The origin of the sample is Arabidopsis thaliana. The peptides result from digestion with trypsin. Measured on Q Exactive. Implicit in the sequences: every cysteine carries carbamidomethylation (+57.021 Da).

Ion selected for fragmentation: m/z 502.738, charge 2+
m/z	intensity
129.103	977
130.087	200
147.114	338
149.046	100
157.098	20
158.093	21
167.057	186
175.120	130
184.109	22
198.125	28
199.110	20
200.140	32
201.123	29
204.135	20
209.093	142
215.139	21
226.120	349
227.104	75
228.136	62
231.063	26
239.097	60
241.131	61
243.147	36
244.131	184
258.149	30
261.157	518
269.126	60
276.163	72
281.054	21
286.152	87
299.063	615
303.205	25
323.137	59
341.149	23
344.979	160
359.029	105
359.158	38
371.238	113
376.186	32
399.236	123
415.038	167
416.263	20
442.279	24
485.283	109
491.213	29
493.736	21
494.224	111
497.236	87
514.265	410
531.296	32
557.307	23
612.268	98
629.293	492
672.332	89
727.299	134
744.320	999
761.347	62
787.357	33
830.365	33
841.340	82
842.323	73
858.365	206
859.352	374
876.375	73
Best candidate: REIDDDNK
P(correct): 99%
Could also be: nothing close
Molecular formula: C39H65N13O18
Calculated mass: 1003.4571 Da
Explained intensity: 60%
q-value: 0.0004
Observed mass: 1003.461 Da
Residues whose order the peaks leave open: R1-E2
Fragment assignments:
129.103	977	y_1-18
130.087	200	y_1-17
147.114	338	y_1
149.046	100	n/a
157.098	20	n/a
158.093	21	n/a
167.057	186	n/a
175.120	130	n/a
184.109	22	n/a
198.125	28	n/a
199.110	20	n/a
200.140	32	n/a
201.123	29	n/a
204.135	20	n/a
209.093	142	n/a
215.139	21	n/a
226.120	349	n/a
227.104	75	n/a
228.136	62	n/a
231.063	26	int. DD
239.097	60	n/a
241.131	61	n/a
243.147	36	y_2-18
244.131	184	y_2-17
258.149	30	n/a
261.157	518	y_2
269.126	60	b_2-17
276.163	72	n/a
281.054	21	n/a
286.152	87	b_2
299.063	615	n/a
303.205	25	n/a
323.137	59	n/a
341.149	23	n/a
344.979	160	n/a
359.029	105	n/a
359.158	38	y_3-17
371.238	113	a_3
376.186	32	y_3
399.236	123	b_3
415.038	167	n/a
416.263	20	n/a
442.279	24	n/a
485.283	109	n/a
491.213	29	y_4
493.736	21	precursor-18^2
494.224	111	precursor-17^2
497.236	87	b_4-17
514.265	410	b_4
531.296	32	n/a
557.307	23	n/a
612.268	98	b_5-17
629.293	492	b_5
672.332	89	n/a
727.299	134	b_6-17
744.320	999	b_6
761.347	62	n/a
787.357	33	n/a
830.365	33	y_7-18
841.340	82	b_7-17
842.323	73	n/a
858.365	206	b_7
859.352	374	n/a
876.375	73	n/a